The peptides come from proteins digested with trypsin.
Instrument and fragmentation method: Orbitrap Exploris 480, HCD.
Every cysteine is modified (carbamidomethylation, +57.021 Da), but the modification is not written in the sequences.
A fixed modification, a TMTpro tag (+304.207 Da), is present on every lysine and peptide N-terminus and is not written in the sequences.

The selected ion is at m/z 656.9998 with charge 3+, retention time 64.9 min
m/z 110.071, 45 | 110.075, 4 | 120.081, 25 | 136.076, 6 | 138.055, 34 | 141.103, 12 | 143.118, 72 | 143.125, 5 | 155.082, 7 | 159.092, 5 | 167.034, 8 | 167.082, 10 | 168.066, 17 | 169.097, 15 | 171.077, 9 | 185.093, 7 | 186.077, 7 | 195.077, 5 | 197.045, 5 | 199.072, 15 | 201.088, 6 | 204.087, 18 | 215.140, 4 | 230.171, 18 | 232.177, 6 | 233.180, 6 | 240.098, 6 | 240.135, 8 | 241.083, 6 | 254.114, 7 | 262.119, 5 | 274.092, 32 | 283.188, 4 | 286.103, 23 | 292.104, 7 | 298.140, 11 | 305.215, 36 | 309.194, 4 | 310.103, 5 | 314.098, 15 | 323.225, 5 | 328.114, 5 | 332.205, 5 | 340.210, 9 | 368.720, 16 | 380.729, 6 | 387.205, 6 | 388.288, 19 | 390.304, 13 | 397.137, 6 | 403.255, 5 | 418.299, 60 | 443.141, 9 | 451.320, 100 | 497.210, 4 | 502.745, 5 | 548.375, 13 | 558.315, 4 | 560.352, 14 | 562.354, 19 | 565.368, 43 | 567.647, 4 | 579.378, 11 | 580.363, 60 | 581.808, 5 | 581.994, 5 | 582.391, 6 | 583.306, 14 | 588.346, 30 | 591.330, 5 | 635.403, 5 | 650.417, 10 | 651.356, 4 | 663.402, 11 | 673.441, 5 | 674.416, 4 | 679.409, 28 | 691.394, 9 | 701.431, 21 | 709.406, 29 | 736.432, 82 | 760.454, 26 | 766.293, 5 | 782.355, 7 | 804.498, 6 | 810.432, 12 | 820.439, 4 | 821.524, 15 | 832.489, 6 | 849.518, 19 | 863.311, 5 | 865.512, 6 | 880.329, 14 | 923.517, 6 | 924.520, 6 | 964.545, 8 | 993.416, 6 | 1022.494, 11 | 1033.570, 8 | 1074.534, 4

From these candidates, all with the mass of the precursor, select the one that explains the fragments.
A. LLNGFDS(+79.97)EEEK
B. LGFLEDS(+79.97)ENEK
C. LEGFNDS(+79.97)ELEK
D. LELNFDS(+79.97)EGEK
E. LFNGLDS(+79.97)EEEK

Candidate E, LFNGLDS(+79.97)EEEK. Matched b and y ions per candidate: 6 for A, 3 for B, 3 for C, 3 for D and 9 for E.

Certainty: 0.99
Identified fragments:
y1 451.320
b4 736.432
y2 580.363
b1 418.299
b2 565.368
tag ion 305.215
y3 709.406
b3 679.409
imm F 120.081
y2-H2O 562.354
b5 849.518
a5 821.524
a1 390.304
y6-H3PO4 1022.494
y3-H2O 691.394
b6 964.545
b7-H3PO4 1033.570
b5-NH3 832.489
y4-H2O 820.439